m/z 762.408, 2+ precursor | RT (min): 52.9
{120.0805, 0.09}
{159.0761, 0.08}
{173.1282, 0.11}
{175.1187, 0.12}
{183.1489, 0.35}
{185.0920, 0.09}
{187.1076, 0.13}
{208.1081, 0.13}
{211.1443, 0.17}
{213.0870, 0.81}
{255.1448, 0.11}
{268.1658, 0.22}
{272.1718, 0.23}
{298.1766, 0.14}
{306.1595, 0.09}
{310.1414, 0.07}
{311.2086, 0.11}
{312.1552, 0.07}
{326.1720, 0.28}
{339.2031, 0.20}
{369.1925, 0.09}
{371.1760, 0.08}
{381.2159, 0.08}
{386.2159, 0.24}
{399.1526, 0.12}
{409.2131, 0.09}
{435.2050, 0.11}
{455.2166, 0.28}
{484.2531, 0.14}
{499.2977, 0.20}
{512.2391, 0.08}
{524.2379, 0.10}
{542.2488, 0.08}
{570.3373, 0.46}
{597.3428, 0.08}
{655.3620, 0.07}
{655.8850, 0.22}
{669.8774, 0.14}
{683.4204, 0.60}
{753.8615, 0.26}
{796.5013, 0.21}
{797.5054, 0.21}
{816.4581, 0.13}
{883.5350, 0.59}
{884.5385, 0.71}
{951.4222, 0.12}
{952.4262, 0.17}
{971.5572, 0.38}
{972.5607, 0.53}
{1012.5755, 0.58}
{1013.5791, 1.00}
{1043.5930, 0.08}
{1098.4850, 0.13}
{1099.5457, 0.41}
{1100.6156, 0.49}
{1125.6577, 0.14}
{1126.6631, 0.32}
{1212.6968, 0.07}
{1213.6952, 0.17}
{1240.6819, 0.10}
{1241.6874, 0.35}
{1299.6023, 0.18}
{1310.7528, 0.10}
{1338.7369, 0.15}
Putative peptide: DAPDIESILALNPR, 99%
Modifications: none | Share of listed intensity explained: 32% | Backbone bonds with an ion: 11 of 13 | Protein match: Dihydropyrimidine dehydrogenase [NADP(+)] (Dpyd, Q8CHR6) | Residues the ladder does not order: D1-P3
Fragment matches: y1 175.1187; y2 272.1718; y3 386.2159; y4 499.2977; y5 570.3373; y6 683.4204; y7 796.5013; y8 883.5350; y9 1012.5755; y10 1125.6577; y11 1240.6819; b4 399.1526; b5 512.2391; y2-NH3 255.1448; y3-NH3 369.1925; a2 159.0761; internal-PDI 326.1720; internal-PDIE 455.2166; internal-PDIES 542.2488

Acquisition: The analysed material came from Mus musculus. The enzyme used for digestion was trypsin. MS/MS on Orbitrap Fusion Lumos, fragmentation by HCD.